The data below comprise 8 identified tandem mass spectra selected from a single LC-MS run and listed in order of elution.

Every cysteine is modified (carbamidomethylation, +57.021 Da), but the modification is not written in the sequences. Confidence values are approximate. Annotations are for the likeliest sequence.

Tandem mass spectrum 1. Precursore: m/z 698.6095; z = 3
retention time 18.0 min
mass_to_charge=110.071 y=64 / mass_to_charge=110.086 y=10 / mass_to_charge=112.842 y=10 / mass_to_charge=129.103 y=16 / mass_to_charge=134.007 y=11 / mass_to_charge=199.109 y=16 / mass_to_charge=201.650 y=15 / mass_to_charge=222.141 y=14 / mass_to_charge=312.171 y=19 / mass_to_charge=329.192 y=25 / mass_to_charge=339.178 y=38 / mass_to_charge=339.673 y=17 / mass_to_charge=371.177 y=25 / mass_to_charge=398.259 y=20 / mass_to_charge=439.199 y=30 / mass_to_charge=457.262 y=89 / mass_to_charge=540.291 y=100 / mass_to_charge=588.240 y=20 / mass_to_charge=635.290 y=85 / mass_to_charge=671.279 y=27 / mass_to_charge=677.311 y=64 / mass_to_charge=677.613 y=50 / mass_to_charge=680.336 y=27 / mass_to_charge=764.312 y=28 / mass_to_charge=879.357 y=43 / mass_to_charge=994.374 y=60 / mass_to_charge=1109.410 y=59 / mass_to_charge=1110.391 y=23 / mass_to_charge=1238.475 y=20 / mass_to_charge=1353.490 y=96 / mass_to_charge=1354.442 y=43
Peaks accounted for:
329.19,y3 +GPR
371.18,y7++
635.29,b5
764.31,b6 +E
879.36,b7 +D
994.37,b8 +D
1109.41,b9 +D
1353.49,b11 +ED
312.17,y3-NH3
540.29,y6-CH4SO
339.18,b3-H2O
110.07,immonium H
Peptide call: REAYDEDDDEDHM[Oxidation]GAGPR - 90%
Modifications: oxidation on M13; Molecular formula: C82H120N26O37S; Calculated mass: 2092.8028 Da; Precursor mass error: +1.8 ppm; Explained intensity: 55%

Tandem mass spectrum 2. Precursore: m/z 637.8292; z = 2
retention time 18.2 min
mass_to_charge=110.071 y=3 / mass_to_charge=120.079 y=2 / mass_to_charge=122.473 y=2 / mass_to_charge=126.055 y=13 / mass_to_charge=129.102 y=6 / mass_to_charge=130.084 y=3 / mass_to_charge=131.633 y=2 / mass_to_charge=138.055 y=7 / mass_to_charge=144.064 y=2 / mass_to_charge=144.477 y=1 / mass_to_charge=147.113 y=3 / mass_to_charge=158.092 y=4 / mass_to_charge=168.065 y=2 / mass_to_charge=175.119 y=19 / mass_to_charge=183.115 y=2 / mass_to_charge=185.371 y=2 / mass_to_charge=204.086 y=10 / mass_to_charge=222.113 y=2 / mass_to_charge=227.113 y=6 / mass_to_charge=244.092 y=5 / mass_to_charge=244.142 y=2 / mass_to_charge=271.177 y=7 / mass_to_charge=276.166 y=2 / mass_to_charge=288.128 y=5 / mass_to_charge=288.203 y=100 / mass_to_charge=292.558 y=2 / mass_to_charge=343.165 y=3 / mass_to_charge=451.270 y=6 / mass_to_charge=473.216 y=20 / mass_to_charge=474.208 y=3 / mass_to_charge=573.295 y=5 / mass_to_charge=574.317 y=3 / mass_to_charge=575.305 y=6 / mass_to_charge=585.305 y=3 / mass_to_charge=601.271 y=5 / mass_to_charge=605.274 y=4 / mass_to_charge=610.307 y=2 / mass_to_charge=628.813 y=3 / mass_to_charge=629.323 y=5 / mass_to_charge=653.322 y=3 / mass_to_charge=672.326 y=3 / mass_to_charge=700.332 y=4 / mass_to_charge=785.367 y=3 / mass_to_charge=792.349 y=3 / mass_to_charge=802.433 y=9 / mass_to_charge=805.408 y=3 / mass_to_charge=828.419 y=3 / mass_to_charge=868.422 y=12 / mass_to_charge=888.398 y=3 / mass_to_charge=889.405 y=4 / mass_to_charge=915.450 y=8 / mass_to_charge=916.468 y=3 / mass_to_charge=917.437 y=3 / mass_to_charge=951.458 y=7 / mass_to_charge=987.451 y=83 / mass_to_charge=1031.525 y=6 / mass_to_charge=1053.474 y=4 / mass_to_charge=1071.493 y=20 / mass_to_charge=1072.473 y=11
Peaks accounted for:
175.12,y1 +R
288.20,y2 +I
575.31,y5 +ATD
802.43,y7 +QV
1031.53,y9 +ND
244.14,b2 +SR
473.22,b4 +ND
601.27,b5 +Q
700.33,b6 +V
987.45,b9 +ATD
158.09,y1-NH3
271.18,y2-NH3
585.31,y10-H2O++
227.11,b2-NH3
628.81,p-H2O++
629.32,p-NH3++
244.09,internal DQ
Peptide call: SRNDQVATDIR - 99%
Modifications: none; Molecular formula: C50H87N19O20; Calculated mass: 1273.6375 Da; Precursor mass error: +5.0 ppm; Explained intensity: 60%

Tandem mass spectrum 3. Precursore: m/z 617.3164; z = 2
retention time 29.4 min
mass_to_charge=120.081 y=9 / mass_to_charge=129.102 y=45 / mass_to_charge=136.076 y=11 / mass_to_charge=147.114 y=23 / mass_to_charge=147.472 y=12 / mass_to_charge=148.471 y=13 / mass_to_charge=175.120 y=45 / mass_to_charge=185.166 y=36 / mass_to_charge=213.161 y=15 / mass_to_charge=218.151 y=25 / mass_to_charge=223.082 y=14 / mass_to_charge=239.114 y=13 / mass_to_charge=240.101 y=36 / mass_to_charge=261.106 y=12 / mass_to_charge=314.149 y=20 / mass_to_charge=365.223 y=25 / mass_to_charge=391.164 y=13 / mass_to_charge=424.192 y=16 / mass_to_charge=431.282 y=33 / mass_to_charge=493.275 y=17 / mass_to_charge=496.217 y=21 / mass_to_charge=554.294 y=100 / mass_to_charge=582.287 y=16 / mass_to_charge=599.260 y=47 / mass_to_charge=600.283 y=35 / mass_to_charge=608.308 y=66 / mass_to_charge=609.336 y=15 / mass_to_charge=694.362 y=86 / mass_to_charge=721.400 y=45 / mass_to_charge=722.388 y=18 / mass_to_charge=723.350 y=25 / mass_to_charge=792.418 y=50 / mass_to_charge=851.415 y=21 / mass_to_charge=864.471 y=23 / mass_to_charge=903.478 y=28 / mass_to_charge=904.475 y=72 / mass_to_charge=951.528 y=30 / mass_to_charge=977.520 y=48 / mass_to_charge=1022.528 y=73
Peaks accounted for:
147.11,y1 +K
218.15,y2 +A
365.22,y3 +F
493.28,y4 +Q
608.31,y5 +D
721.40,y6 +L
792.42,y7 +A
977.52,y9 +GQ
314.15,b3 +QQG
129.10,y1-H2O
903.48,y8-NH3
239.11,b2-H2O
240.10,b2-NH3
424.19,b4-H2O
496.22,b5-NH3
723.35,b7-H2O
851.42,b8-H2O
391.16,internal DQF
120.08,immonium F
Peptide call: QQGQALDQFAK - 99%
Modifications: none; Molecular formula: C53H84N16O18; Calculated mass: 1232.6149 Da; Precursor mass error: +2.7 ppm; Explained intensity: 44%

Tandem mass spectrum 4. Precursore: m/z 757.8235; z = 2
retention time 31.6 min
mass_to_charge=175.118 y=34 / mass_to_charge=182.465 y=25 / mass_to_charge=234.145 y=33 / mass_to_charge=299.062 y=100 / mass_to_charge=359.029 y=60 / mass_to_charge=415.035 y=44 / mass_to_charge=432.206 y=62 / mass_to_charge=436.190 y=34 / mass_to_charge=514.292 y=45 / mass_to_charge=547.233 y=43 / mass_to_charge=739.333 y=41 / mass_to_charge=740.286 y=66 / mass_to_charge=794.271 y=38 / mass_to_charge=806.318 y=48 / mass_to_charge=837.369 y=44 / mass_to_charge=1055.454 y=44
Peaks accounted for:
234.15,y2 +SK
837.37,y8
1055.45,y10 +SM
547.23,b5
806.32,b8 +MGA
Peptide call: [Gln->pyro-Glu]-QNPHSMGAWSSDSK - 90%
Modifications: cyclisation to pyroglutamate on the N-terminus; Molecular formula: C63H91N19O23S; Calculated mass: 1513.6256 Da; Precursor mass error: +4.5 ppm; Explained intensity: 28%

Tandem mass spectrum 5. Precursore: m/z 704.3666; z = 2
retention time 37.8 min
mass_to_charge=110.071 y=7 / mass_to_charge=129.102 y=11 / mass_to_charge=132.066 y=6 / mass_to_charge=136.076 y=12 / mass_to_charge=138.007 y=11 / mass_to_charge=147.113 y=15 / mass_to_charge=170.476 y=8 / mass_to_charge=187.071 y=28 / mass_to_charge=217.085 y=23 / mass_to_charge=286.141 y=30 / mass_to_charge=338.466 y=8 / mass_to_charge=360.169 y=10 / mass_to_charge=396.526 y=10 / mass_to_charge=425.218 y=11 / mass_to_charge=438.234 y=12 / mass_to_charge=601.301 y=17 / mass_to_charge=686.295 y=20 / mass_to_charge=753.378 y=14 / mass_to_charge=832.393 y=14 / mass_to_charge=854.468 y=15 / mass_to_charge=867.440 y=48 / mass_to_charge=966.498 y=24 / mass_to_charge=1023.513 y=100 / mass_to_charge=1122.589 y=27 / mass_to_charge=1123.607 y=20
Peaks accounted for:
425.22,y3 +YSR
753.38,y6 +SQI
867.44,y7 +N
966.50,y8 +V
1023.51,y9 +G
1122.59,y10 +V
187.07,b2 +GE
286.14,b3 +V
136.08,immonium Y
Peptide call: GEVVGVNSQIYSR - 99%
Modifications: none; Molecular formula: C60H98N18O21; Calculated mass: 1406.7154 Da; Precursor mass error: +2.3 ppm; Explained intensity: 59%

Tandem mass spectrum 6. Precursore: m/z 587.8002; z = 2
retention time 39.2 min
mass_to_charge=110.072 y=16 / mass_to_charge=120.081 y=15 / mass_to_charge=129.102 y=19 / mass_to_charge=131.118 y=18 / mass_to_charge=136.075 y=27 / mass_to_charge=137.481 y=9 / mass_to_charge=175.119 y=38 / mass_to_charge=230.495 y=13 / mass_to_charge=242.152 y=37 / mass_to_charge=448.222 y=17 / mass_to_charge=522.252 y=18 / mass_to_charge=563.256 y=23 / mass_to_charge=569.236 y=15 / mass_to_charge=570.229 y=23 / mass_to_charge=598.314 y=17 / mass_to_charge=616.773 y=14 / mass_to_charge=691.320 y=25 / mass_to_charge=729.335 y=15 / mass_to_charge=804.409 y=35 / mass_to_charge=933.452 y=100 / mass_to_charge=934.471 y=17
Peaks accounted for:
175.12,y1 +R
563.26,y4 +DLC
691.32,y5 +Q
804.41,y6 +L
933.45,y7 +E
242.15,b2 +LQ
522.25,y8-H2O++
Peptide call: LQELQDLCR - 95%
Modifications: only the fixed ones; Molecular formula: C48H83N15O17S; Calculated mass: 1173.5812 Da; Precursor mass error: +3.9 ppm; Explained intensity: 54%

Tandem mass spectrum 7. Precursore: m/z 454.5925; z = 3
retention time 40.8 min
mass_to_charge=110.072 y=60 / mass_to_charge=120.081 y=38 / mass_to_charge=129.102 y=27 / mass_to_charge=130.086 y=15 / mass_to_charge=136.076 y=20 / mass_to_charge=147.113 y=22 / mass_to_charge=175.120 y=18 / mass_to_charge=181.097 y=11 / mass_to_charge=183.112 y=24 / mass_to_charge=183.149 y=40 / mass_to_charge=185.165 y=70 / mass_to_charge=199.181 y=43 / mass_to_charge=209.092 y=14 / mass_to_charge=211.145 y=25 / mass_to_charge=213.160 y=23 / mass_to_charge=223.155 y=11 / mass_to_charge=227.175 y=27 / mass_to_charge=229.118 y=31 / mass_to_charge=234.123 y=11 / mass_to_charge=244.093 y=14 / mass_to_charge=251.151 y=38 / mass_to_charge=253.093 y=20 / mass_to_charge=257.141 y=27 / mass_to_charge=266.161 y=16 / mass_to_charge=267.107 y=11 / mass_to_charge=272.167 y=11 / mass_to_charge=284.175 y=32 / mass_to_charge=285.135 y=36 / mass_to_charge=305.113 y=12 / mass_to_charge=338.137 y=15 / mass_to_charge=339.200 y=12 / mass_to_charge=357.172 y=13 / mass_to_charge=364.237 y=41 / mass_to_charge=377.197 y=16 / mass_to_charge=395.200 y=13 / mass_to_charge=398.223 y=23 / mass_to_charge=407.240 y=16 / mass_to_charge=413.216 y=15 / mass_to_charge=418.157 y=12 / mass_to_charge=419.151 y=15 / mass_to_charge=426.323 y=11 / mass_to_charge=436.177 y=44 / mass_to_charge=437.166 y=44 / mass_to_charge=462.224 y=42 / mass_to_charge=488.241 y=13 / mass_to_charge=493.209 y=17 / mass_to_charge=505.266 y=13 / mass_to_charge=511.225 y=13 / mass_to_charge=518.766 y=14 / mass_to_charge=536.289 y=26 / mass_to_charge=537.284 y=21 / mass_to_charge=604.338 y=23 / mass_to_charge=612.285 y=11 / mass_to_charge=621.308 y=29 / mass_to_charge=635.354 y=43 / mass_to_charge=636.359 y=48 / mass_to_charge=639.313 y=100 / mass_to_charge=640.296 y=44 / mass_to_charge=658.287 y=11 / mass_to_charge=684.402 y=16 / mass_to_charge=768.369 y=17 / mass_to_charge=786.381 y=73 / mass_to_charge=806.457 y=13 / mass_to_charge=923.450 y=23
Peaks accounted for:
147.11,y1 +K
284.18,y2 +H
413.22,y3 +E
639.31,y5 +PE
786.38,y6 +F
923.45,y7 +H
462.22,y7++
518.77,y8++ +L
213.16,b2 +VL
129.10,y1-H2O
130.09,y1-NH3
266.16,y2-H2O
395.20,y3-H2O
621.31,y5-H2O
768.37,y6-H2O
185.17,a2
364.24,internal ILH
398.22,internal LHF
493.21,internal PEEH
110.07,immonium H
120.08,immonium F
Peptide call: VLILHFPEEHK - 99%
Modifications: none; Molecular formula: C65H100N16O16; Calculated mass: 1360.7503 Da; Precursor mass error: +3.9 ppm; Explained intensity: 43%

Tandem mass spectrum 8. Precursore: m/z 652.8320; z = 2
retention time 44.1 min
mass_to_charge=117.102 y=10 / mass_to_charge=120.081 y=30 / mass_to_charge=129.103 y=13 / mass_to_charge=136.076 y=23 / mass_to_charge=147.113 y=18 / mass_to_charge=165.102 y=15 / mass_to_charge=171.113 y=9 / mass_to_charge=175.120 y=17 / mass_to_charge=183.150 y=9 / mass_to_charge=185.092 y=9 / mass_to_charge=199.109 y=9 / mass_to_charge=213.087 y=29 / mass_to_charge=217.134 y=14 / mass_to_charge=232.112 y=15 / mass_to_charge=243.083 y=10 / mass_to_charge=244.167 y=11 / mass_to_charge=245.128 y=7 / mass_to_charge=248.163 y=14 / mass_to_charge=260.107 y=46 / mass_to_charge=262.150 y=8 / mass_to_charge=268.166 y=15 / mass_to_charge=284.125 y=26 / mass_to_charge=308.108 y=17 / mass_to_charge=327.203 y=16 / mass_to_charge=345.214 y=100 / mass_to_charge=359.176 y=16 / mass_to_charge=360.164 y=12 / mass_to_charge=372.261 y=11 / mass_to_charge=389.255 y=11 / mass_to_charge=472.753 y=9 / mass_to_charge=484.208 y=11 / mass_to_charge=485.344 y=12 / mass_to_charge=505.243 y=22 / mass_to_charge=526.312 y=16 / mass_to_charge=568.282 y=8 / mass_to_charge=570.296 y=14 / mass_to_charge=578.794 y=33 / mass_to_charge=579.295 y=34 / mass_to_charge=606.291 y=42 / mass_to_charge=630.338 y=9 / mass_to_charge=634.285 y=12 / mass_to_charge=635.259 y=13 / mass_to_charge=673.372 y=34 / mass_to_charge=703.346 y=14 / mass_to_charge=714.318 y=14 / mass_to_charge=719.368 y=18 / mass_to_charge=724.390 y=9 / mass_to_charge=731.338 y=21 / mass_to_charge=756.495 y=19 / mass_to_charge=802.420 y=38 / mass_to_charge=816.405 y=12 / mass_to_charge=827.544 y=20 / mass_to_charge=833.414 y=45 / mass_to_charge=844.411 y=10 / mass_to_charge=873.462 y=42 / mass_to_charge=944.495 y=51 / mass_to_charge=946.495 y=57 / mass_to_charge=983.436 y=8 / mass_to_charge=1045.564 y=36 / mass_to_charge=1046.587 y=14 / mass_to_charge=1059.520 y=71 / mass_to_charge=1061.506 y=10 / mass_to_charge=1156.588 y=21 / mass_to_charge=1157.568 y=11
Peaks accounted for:
175.12,y1 +R
262.15,y2 +S
505.24,y5 +GGE
606.29,y6 +T
719.37,y7 +I
833.41,y8 +N
946.50,y9 +L
1045.56,y10 +V
260.11,b2 +VC
359.18,b3 +V
245.13,y2-NH3
232.11,a2
327.20,internal VLN
Peptide call: VCVLNITGGESR - 90%
Modifications: only the fixed ones; Molecular formula: C53H93N17O19S; Calculated mass: 1303.6554 Da; Precursor mass error: -4.6 ppm; Explained intensity: 25%

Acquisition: Recorded for this sample: organism: Paraescarpia echinospica with endosymbiont; material: trophosome; setting: deep-sea cold seep. The peptides come from proteins digested with trypsin. Acquisition instrument: LTQ Orbitrap.